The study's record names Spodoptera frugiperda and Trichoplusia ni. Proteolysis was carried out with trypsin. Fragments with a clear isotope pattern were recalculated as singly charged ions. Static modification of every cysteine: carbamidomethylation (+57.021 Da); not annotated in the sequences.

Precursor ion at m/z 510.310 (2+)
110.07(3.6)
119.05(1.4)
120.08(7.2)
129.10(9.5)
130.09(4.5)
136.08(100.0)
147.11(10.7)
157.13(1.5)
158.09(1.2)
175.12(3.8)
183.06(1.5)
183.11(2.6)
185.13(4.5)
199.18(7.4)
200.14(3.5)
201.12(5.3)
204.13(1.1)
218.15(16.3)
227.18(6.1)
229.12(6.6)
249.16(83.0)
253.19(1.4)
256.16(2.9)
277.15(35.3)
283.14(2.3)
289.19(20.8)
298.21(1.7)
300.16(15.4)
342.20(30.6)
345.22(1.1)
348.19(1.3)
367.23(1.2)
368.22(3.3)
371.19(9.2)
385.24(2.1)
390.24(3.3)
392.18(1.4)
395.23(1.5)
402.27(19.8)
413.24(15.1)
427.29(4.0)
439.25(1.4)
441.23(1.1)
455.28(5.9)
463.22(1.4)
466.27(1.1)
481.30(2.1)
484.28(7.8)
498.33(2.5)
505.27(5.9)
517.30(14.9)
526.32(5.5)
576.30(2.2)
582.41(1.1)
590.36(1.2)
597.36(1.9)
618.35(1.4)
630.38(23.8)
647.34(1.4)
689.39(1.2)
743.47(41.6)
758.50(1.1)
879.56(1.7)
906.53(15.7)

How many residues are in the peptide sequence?
Peptide length = 9 residues.

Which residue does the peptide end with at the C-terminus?
It is lysine (K).

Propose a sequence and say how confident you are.
IYLLDLAAK
Posterior probability: 0.99
Alternative assignments: none

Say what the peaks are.
129.10,y1-H2O
130.09,y1-NH3
136.08,imm Y
147.11,y1
157.13,internal-LA-CO
185.13,internal-LA
199.18,internal-LL-CO
200.14,y2-H2O
201.12,y2-NH3
218.15,y2
227.18,internal-LL
229.12,internal-LD
249.16,a2
256.16,internal-LAA
277.15,b2
289.19,y3
300.16,internal-DLA
342.20,internal-LLD
371.19,internal-DLAA
385.24,y4-NH3
390.24,b3
402.27,y4
413.24,internal-LDLA
455.28,internal-LLDL
505.27,internal-YLLD
517.30,y5
590.36,a5
618.35,b5
630.38,y6
743.47,y7
906.53,y8

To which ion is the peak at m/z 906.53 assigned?
mz=906.53; ion=y8; description=the last 8 residues (YLLDLAAK), charge 1+

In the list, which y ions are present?
y1, y2, y3, y4, y5, y6, y7 and y8.